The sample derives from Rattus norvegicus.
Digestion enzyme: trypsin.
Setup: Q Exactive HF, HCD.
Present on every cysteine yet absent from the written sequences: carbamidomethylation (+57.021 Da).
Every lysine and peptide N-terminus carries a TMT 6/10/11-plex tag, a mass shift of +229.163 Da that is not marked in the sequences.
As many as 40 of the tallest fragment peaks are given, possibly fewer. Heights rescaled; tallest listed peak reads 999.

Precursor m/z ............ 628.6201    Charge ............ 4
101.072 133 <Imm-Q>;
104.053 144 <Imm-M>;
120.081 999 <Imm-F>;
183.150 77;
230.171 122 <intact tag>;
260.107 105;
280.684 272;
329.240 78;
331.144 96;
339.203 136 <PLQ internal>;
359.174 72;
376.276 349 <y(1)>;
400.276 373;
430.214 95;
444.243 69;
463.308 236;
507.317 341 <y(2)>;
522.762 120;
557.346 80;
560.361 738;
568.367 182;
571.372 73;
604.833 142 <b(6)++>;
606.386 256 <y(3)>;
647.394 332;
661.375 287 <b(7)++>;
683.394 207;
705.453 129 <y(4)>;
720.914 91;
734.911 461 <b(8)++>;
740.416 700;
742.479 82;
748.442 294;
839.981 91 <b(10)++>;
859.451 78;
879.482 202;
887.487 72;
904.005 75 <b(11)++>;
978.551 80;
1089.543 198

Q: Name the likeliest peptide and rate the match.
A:
* TFKDEELFPLQVVMK - 99%
Probably mixed in: VAPADGFSDLAMQVMTSPSK (4+, m/z 628.33): b(2) 400.276, y(2) 463.308, y(3) 560.361, b(4) 568.367, y(4) 647.394, b(5) 683.394, b(6) 740.416, y(5) 748.442, y(6) 879.482, b(7) 887.487, y(7) 978.551, b(9) 1089.543